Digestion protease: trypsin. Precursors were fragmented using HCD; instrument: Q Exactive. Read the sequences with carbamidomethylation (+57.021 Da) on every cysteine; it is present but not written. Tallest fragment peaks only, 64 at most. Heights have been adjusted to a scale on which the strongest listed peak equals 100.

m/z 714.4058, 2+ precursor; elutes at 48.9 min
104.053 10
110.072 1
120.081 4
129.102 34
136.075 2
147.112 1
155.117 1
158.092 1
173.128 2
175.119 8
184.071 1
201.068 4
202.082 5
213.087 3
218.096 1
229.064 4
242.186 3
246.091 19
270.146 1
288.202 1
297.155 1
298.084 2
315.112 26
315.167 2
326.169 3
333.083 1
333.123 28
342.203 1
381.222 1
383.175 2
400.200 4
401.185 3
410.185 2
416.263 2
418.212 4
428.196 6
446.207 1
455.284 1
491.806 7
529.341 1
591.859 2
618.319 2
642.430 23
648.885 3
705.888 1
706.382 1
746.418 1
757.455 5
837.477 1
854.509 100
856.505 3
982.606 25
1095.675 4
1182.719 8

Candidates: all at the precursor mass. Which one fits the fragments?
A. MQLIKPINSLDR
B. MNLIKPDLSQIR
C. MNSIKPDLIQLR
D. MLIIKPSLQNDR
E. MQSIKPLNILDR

Answer: C
Matched b and y ion counts: 2 for A, 7 for B, 15 for C, 2 for D and 2 for E.

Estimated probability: 99%
Ion assignments:
  104.05 imm M
  158.09 y1-NH3
  175.12 y1
  184.07 internal-NS-H2O
  202.08 internal-NS
  213.09 internal-PD
  218.10 a2
  229.06 b2-NH3
  242.19 internal-IK
  246.09 b2
  288.20 y2
  297.16 internal-NSI-H2O
  315.11 b3-H2O
  315.17 internal-NSI
  326.17 internal-PDL
  333.12 b3
  342.20 internal-DLI
  416.26 y3
  418.21 a4
  428.20 b4-H2O
  446.21 b4
  491.81 y8(2+)
  529.34 y4
  591.86 y10(2+)
  642.43 y5
  648.89 y11(2+)
  705.89 p-NH3(2+)
  757.46 y6
  837.48 y7-NH3
  854.51 y7
  982.61 y8
  1182.72 y10